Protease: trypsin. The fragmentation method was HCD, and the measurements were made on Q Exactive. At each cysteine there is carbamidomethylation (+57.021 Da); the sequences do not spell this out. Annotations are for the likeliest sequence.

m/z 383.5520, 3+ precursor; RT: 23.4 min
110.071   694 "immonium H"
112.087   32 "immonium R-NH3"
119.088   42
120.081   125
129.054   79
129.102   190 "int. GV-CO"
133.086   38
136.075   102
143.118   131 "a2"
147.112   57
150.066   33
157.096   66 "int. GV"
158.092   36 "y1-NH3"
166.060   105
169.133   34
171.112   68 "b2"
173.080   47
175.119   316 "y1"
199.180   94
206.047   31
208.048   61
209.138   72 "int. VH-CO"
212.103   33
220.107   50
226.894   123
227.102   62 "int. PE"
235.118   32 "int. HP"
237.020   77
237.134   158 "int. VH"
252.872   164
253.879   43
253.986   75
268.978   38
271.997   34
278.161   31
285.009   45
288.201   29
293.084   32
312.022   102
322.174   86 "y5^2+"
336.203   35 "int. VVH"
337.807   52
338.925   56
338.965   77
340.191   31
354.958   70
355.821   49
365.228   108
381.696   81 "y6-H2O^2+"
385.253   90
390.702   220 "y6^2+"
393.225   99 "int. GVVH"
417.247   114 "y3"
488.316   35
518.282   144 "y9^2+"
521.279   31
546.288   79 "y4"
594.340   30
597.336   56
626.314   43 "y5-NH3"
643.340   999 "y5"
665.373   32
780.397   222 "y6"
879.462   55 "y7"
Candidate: IGVVHPELER (confidence 0.99)
Molecular formula: C51H85N15O15; Error: -0.7 ppm; Cleavages seen: 8 of 9; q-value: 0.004; Neutral mass: 1147.634 Da; Peptide ends: one end was not made by the enzyme; Residues the ladder does not order: L8-E9